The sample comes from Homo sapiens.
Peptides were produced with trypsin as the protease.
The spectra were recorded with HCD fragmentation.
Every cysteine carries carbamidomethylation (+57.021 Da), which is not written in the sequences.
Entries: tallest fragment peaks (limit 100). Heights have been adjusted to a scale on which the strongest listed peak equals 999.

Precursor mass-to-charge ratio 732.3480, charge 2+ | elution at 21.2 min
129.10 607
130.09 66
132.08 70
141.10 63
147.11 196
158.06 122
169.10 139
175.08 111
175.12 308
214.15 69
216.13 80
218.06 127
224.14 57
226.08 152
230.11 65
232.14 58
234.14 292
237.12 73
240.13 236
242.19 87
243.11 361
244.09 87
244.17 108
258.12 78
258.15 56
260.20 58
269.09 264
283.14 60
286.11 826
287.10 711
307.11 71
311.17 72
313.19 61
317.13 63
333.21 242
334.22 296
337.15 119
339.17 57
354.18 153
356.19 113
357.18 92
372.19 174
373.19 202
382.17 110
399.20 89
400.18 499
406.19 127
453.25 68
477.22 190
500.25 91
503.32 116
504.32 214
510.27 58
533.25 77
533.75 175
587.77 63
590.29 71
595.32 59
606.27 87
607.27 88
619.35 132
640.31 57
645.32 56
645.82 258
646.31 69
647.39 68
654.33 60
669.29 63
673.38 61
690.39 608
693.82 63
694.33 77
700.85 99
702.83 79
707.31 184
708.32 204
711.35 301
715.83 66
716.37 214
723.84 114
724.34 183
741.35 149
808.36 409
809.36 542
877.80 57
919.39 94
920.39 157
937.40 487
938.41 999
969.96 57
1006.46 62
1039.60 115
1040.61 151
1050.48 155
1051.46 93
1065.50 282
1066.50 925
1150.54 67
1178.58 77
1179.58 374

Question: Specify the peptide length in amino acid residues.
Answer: Its length is 12 residues.

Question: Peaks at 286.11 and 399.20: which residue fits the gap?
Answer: A residue mass of 113.08, that of leucine or isoleucine (L/I), matches the observed gap of 113.09.

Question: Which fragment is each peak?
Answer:
ion	m/z
y1 +R	175.12
y3 +AC	406.19
y4 +A	477.22
y5 +E	606.27
y6 +T	707.31
y7 +T	808.36
y8 +E	937.40
y9 +K	1065.50
y9^2	533.25
y10 +L	1178.58
b1 +[+43.0058]-N	158.06
b2 +Q	286.11
b3 +L	399.20
y8-H2O	919.39
b2-NH3	269.09
b3-NH3	382.17
b4-NH3	510.27
a2	258.12

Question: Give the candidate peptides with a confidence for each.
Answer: [+43.0058]-NQLKETTEAACR 0.99

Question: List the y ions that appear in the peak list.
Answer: y1, y3, y4, y5, y6, y7, y8, y9 and y10.